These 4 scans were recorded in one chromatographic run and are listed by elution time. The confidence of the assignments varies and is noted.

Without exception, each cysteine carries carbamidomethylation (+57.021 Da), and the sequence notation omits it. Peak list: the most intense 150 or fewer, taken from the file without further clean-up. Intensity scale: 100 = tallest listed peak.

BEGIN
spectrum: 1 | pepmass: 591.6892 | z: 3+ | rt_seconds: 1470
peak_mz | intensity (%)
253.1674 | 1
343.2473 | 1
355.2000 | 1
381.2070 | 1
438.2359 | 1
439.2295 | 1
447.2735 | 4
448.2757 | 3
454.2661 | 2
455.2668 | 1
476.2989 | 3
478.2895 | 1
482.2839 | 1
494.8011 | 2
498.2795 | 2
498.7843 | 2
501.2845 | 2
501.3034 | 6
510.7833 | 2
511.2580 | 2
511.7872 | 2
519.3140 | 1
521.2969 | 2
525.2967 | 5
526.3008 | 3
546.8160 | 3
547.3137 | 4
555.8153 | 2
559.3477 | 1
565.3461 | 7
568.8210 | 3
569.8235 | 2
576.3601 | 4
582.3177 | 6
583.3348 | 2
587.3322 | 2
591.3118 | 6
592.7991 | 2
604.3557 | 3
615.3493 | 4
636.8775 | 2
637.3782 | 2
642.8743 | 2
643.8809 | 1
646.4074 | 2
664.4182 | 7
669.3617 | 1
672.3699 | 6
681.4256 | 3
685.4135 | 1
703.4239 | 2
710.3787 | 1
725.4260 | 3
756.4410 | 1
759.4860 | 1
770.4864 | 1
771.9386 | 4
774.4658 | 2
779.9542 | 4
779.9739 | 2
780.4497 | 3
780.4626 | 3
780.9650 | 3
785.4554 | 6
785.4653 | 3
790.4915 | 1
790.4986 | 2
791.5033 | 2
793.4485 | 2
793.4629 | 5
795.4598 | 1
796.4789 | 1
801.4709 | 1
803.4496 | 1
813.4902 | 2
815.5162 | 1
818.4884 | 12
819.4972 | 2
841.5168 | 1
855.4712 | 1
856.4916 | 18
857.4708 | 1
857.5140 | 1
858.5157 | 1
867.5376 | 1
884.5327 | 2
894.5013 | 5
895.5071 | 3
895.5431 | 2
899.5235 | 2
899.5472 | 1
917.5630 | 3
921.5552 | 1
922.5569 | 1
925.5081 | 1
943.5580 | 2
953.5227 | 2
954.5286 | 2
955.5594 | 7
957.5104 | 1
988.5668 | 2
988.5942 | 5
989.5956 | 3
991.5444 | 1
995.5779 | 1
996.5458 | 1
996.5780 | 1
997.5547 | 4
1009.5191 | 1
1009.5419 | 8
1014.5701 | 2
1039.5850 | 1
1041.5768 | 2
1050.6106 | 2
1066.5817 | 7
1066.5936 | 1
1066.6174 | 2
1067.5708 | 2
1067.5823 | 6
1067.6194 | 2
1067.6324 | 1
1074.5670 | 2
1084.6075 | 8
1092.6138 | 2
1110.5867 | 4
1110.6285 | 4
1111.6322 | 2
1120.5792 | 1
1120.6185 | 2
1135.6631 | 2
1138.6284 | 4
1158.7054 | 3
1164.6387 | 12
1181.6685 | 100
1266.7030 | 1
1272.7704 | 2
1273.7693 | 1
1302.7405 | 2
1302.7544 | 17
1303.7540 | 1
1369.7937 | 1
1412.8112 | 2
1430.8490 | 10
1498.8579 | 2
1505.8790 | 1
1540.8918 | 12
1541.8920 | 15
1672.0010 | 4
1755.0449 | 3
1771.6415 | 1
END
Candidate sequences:
  TIQKPIHVALGNPEKK 99%
Peak annotations:
- y4, 501.3034
- y5, 615.3493
- y6, 672.3699
- y7, 785.4554
- y8, 856.4916
- y9, 955.5594
- y9^2, 478.2895
- y10, 1092.6138
- y10^2, 546.8160
- y12, 1302.7544
- y13, 1430.8490
- y14^2, 779.9542
- y15, 1672.0010
- b6, 681.4256
- b7, 818.4884
- b8, 917.5630
- b9, 988.5942
- b9^2, 494.8011
- b11, 1158.7054
- b12^2, 636.8775
- b13, 1369.7937
- b13^2, 685.4135
- b14, 1498.8579
- y12-H2O^2, 642.8743
- y14-H2O, 1540.8918
- y14-NH3, 1541.8920
- b4-NH3, 454.2661
- b7-NH3, 801.4709
- b8-H2O, 899.5472
- a7, 790.4986
- internal-PEK, 355.2000
- internal-PIHV, 447.2735
- internal-KPIH, 476.2989
- b4-NH3+i, 455.2668
- y10^2+i, 547.3137
- b12^2+i, 637.3782
- y14^2+i, 780.4497
- y14^2+i, 780.4626
- y14^2+2i, 780.9650
- a7+i, 791.5033
- b7+i, 819.4972
- b9+i, 989.5956
- y12+i, 1303.7540

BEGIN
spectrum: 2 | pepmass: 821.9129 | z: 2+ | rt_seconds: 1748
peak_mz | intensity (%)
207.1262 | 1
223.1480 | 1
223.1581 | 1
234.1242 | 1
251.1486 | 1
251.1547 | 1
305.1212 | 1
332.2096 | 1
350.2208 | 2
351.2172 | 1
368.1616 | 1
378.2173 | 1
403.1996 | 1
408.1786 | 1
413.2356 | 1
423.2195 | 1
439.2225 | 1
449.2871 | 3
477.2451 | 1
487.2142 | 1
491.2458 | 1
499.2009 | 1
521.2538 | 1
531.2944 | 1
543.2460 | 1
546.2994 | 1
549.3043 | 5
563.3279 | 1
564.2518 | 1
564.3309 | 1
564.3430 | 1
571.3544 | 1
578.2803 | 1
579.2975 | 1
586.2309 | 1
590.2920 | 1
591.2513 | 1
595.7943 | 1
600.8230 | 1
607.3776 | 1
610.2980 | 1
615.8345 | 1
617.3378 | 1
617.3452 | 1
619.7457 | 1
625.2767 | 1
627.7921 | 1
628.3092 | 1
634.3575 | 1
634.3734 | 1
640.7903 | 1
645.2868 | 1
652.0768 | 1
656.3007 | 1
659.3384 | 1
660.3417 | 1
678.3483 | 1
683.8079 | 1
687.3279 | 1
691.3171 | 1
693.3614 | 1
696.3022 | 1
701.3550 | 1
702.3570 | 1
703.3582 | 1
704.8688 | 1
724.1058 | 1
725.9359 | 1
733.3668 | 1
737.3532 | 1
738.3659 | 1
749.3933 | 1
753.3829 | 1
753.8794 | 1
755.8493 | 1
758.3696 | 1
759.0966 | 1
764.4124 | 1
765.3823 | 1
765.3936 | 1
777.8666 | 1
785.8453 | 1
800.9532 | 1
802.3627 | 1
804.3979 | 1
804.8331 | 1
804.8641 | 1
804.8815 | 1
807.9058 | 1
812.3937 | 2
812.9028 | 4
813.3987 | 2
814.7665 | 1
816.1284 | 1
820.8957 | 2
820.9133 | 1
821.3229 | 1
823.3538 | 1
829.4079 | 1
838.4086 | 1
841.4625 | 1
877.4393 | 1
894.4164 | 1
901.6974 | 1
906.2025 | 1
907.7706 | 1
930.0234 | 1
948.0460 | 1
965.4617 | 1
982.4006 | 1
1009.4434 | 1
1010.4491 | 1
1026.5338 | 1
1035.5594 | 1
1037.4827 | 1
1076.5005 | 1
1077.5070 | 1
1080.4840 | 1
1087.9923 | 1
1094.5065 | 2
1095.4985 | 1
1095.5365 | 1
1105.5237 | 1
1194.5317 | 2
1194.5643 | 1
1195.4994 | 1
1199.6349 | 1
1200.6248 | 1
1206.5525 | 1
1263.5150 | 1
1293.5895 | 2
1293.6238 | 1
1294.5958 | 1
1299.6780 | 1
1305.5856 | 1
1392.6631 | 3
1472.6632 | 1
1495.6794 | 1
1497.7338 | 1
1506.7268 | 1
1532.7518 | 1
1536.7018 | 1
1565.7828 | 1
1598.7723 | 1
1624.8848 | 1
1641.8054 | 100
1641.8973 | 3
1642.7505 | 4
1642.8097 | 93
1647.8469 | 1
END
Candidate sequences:
  HLVVNADESEPGTFK 90%
Peak annotations:
- y5, 549.3043
- y6, 678.3483
- y7, 765.3823
- y8, 894.4164
- y9, 1009.4434
- y10, 1080.4840
- y11, 1194.5317
- y12, 1293.5895
- y13, 1392.6631
- y14^2, 753.3829
- b2, 251.1486
- b3, 350.2208
- b4, 449.2871
- b5, 563.3279
- b6, 634.3734
- b7, 749.3933
- b9, 965.4617
- b10, 1094.5065
- y5-H2O, 531.2944
- b3-H2O, 332.2096
- b5-NH3, 546.2994
- b6-NH3, 617.3378
- b10-H2O, 1076.5005
- a2, 223.1581
- parent-H2O^2, 812.9028
- parent, 1642.8097
- b5+i, 564.3309
- y14^2+i, 753.8794
- parent-H2O^2+i, 813.3987
- y9+i, 1010.4491
- b10-H2O+i, 1077.5070
- y12+i, 1294.5958

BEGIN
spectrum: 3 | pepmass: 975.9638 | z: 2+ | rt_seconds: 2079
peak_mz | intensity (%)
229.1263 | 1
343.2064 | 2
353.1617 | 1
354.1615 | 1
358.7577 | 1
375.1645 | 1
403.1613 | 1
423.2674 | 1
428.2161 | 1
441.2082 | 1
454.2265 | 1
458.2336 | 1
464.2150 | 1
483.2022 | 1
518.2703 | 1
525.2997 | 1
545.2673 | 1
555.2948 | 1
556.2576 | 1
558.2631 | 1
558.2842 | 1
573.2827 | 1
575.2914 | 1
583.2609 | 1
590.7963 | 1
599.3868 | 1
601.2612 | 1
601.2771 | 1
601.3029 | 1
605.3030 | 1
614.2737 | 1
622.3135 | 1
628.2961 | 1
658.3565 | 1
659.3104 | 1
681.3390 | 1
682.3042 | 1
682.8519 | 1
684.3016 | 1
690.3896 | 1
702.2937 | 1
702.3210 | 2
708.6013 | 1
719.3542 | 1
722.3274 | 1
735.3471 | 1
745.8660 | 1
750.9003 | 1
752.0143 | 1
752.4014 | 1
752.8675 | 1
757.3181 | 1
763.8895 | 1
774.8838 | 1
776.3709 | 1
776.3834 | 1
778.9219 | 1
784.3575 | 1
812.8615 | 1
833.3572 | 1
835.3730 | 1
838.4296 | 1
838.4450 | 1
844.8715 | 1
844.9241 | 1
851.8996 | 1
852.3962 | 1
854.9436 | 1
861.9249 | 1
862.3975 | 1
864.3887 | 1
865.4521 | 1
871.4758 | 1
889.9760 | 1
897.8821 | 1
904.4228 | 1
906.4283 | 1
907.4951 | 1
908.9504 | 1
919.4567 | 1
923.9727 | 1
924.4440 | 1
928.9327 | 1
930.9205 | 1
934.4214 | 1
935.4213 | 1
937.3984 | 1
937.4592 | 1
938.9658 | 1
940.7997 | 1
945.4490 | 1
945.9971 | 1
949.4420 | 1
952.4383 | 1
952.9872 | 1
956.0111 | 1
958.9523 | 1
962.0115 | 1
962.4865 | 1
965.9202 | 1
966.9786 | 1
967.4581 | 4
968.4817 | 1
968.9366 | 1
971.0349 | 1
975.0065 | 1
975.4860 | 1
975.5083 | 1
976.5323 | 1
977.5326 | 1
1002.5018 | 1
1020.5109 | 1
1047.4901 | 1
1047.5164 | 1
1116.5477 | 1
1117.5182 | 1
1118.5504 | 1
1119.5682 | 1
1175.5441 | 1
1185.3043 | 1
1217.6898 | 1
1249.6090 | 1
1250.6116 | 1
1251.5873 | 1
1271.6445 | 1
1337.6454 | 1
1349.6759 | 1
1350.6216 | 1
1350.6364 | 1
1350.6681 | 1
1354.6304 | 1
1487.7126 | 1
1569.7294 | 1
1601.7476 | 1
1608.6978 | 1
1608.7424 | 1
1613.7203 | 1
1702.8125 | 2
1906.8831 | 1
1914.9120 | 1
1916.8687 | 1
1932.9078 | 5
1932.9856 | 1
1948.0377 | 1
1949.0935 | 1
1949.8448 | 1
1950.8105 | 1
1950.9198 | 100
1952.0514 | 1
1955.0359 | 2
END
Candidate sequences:
  TFTNHTMTLQGNFDPAR 90%
Peak annotations:
- y3, 343.2064
- y4, 458.2336
- y5, 605.3030
- y6, 719.3542
- y7, 776.3709
- y8, 904.4228
- y10, 1118.5504
- y11, 1249.6090
- y12, 1350.6364
- y13, 1487.7126
- y14, 1601.7476
- y15, 1702.8125
- y15^2, 851.8996
- b4, 464.2150
- b5, 601.2771
- b6, 702.3210
- b7, 833.3572
- b8, 934.4214
- b9, 1047.4901
- b10, 1175.5441
- b14, 1608.6978
- y2-NH3, 229.1263
- y4-NH3, 441.2082
- y13-H2O^2, 735.3471
- b5-H2O, 583.2609
- b6-H2O, 684.3016
- b15-NH3^2, 844.8715
- a5, 573.2827
- parent-NH3^2, 967.4581
- parent, 1950.9198
- y15^2+i, 852.3962

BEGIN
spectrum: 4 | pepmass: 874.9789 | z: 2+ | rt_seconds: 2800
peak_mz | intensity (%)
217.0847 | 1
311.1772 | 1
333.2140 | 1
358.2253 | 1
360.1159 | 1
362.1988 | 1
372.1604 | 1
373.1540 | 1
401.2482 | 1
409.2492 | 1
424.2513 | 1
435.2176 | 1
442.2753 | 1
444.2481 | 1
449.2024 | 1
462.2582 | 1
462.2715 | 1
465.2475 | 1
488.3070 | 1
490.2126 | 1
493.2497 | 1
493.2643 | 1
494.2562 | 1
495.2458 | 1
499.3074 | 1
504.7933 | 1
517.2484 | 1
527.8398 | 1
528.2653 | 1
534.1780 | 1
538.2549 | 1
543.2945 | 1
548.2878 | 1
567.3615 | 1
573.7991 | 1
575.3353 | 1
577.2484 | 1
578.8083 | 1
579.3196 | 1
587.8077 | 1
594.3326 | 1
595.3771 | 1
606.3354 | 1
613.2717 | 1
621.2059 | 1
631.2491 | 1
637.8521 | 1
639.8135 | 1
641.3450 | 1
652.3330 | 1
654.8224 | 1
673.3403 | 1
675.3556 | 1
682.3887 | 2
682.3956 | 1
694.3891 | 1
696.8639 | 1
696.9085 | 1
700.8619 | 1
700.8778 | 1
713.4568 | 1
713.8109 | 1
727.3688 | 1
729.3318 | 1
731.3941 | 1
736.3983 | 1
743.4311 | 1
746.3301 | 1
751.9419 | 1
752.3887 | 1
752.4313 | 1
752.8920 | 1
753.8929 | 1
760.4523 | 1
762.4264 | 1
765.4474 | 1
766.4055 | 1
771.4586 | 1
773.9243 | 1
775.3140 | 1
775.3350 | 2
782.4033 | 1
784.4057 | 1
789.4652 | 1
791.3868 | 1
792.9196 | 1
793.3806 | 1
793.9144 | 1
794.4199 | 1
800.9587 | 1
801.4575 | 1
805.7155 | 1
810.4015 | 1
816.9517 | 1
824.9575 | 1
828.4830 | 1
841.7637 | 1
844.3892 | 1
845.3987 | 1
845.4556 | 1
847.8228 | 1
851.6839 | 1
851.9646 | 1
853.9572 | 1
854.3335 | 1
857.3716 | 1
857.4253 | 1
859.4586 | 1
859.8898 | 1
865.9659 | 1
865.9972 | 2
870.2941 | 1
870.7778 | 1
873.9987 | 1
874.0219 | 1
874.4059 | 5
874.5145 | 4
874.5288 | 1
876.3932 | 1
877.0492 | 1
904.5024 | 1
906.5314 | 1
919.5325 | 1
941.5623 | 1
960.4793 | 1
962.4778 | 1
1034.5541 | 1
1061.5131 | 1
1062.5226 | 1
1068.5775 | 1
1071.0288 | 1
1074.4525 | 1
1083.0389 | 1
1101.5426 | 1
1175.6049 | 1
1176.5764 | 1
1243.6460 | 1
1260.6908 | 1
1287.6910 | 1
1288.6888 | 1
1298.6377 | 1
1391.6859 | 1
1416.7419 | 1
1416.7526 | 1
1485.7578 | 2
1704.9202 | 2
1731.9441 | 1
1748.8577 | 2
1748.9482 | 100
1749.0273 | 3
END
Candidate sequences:
  TVRPLDYDTILESVK 60%
  other 40%
Peak annotations:
- y3, 333.2140
- y4, 462.2582
- y5, 575.3353
- y7, 789.4652
- y8, 904.5024
- y12^2, 696.8639
- b5, 567.3615
- b6, 682.3887
- b7, 845.4556
- b8, 960.4793
- b9, 1061.5131
- b10^2, 587.8077
- b11, 1287.6910
- b12, 1416.7419
- b13^2, 752.3887
- y4-H2O, 444.2481
- y7-H2O, 771.4586
- y13-NH3^2, 766.4055
- b10-H2O^2, 578.8083
- b13-H2O, 1485.7578
- b14-H2O^2, 792.9196
- parent-H2O^2, 865.9659
- parent, 1748.9482
- b13^2+i, 752.8920
- b9+i, 1062.5226
Probably mixed in: NIQHISIIDPTGIVVK (2+), giving b4 493.2497, b5 606.3354, y7 713.4568, y8 828.4830, b8 919.5325, y9 941.5623

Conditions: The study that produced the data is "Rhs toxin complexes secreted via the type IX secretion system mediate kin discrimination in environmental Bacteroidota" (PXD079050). Source organism: Chryseobacterium nematophagum. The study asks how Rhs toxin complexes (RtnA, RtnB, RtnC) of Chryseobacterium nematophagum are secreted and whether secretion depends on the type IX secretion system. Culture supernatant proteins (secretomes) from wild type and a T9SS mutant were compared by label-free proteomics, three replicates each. Experimental condition: material: culture supernatant (secreted proteins); genotype: wild type; time: overnight culture; extract: TCA precipitation. The proteins were cleaved with trypsin. The mass spectrometer was timsTOF HT.